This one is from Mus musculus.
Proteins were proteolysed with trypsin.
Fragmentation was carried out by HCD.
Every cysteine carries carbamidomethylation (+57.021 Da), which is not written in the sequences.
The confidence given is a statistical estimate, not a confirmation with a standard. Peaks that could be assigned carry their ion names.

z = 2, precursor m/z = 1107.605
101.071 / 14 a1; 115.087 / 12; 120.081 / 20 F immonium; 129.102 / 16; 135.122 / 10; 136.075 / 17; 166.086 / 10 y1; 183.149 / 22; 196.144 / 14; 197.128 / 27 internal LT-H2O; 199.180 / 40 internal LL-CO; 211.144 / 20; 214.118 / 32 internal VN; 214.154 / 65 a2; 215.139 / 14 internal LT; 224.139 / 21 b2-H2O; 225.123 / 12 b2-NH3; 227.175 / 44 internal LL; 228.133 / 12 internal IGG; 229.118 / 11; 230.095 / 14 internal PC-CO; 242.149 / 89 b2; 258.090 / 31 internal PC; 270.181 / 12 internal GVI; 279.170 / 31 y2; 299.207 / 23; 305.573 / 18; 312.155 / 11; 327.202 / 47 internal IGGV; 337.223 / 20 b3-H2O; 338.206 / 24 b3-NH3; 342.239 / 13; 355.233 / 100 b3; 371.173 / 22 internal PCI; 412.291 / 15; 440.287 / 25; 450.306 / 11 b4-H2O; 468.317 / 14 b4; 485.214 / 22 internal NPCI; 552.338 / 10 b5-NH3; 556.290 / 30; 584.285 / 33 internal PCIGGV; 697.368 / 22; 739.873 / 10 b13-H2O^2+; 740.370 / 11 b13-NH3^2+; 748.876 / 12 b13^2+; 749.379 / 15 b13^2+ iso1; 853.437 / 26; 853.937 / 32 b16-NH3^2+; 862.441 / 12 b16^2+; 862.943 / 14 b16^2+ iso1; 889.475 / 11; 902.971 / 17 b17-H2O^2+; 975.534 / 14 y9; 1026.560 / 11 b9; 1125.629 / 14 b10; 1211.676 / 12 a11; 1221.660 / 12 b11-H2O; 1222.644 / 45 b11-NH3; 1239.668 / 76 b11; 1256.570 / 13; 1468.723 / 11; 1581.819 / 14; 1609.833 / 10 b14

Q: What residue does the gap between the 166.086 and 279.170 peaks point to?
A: For a gap of 113.084, the match is leucine or isoleucine (L/I), with residue mass 113.084.

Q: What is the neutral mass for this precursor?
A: The neutral mass is 2213.195 Da, from (m/z − 1.00728) × 2.

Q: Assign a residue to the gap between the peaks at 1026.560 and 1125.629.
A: Subtraction gives 99.069, which matches the residue mass of valine (V) (99.068).

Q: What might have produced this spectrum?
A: QLLLTADDRVNPCIGGVILF
Assignment confidence: almost certain, 99%

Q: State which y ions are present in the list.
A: y1, y2 and y9.

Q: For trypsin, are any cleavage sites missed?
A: The peptide has 1, after R9.